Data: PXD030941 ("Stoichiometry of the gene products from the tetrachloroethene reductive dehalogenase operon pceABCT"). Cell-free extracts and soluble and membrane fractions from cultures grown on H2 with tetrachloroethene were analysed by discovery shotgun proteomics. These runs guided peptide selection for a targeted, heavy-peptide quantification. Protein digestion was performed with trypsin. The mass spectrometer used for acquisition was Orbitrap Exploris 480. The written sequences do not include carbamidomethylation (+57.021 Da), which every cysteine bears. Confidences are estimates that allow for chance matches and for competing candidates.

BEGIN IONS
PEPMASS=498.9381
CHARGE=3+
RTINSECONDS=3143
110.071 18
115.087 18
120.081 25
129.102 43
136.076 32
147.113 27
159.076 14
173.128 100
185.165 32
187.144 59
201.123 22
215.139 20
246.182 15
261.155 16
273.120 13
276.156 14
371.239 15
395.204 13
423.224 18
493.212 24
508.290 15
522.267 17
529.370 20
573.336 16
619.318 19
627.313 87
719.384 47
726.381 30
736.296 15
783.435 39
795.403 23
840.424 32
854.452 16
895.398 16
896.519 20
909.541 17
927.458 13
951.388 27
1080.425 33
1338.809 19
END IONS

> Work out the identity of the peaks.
{"y1": 147.113, "y2": 246.182, "y3++": 173.128, "y5": 529.370, "b5": 522.267, "b6": 619.318, "b8": 895.398, "y1-H2O": 129.102, "y9-CH4SO": 909.541, "a2": 115.087, "imm H": 110.071}

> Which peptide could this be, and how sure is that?
AALHEPM[Oxidation]EALAVVK (near certain)
Looks chimeric with: ASNVGFFEK (2+, m/z 499.75): b2 159.076, b3 273.120, y2 276.156, y3 423.224, y5 627.313, y6 726.381, y7 840.424, y8 927.458